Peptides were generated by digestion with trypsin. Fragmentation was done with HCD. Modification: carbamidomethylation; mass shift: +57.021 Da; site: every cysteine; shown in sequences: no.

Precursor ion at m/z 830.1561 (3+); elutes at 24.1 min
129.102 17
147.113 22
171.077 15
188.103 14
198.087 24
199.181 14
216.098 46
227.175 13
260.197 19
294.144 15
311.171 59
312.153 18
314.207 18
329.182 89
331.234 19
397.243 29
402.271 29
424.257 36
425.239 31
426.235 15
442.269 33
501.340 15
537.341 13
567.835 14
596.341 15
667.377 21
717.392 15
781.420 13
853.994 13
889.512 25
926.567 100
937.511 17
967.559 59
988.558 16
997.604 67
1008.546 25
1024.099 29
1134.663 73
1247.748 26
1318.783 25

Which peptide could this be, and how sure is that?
{"QSLLIGVATSSLALHAPSQIVAAIK": 0.99}

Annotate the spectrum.
129.102 (y1-H2O+), 147.113 (y1+), 188.103 (a2+), 198.087 (b2-H2O+), 199.181 (int(LL-CO)), 216.098 (b2+), 227.175 (int(LL)), 260.197 (y2+), 311.171 (b3-H2O+), 312.153 (b3-NH3+), 314.207 (y3-NH3+), 329.182 (b3+), 331.234 (y3+), 402.271 (y4+), 424.257 (b4-H2O+), 425.239 (b4-NH3+), 426.235 (int(PSQI)), 442.269 (b4+), 501.340 (y5+), 537.341 (b5-H2O+), 567.835 (y11++), 596.341 (int(PSQIVA)), 853.994 (y17++), 889.512 (y18++), 926.567 (y9+), 967.559 (y20++), 997.604 (y10+), 1024.099 (y21++), 1134.663 (y11+), 1247.748 (y12+), 1318.783 (y13+)